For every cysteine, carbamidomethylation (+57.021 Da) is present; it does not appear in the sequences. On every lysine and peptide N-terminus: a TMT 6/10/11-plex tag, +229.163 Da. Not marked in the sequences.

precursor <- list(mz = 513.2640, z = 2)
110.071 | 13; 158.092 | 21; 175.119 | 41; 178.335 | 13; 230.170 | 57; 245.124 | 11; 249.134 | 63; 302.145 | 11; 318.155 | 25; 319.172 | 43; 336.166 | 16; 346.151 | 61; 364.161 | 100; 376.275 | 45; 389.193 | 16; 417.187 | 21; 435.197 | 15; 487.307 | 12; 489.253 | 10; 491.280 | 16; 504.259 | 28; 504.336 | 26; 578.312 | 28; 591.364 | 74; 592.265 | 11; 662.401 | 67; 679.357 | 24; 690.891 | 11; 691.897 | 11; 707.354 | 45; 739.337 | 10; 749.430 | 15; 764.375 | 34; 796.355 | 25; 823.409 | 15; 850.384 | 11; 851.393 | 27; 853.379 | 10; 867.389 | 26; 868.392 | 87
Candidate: GFGSEGSR [0.99]
Formula: C40[13C]4H69N12[15N]O15
Calculated monoisotopic mass: 1024.5141 Da
Intensity explained: 32%
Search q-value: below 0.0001
Precursor neutral mass: 1024.513 Da
Explained peaks:
110.071 | 13 [?]; 158.092 | 21 [y1-NH3]; 175.119 | 41 [y1]; 178.335 | 13 [?]; 230.170 | 57 [cleaved tag]; 245.124 | 11 [y2-NH3]; 249.134 | 63 [?]; 302.145 | 11 [y3-NH3]; 318.155 | 25 [?]; 319.172 | 43 [y3]; 336.166 | 16 [?]; 346.151 | 61 [?]; 364.161 | 100 [?]; 376.275 | 45 [?]; 389.193 | 16 [?]; 417.187 | 21 [?]; 435.197 | 15 [?]; 487.307 | 12 [?]; 489.253 | 10 [?]; 491.280 | 16 [b3]; 504.259 | 28 [prec-H2O^2]; 504.336 | 26 [?]; 578.312 | 28 [b4]; 591.364 | 74 [?]; 592.265 | 11 [y6]; 662.401 | 67 [?]; 679.357 | 24 [a5]; 690.891 | 11 [?]; 691.897 | 11 [?]; 707.354 | 45 [b5]; 739.337 | 10 [y7]; 749.430 | 15 [?]; 764.375 | 34 [b6]; 796.355 | 25 [?]; 823.409 | 15 [?]; 850.384 | 11 [?]; 851.393 | 27 [?]; 853.379 | 10 [?]; 867.389 | 26 [?]; 868.392 | 87 [?]

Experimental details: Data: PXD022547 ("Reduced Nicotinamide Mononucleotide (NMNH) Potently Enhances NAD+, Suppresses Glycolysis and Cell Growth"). Source species: Homo sapiens. Experimental condition: material: cultured cells. Proteolysis was carried out with trypsin. Spectra from Orbitrap Fusion Lumos, fragmentation method HCD.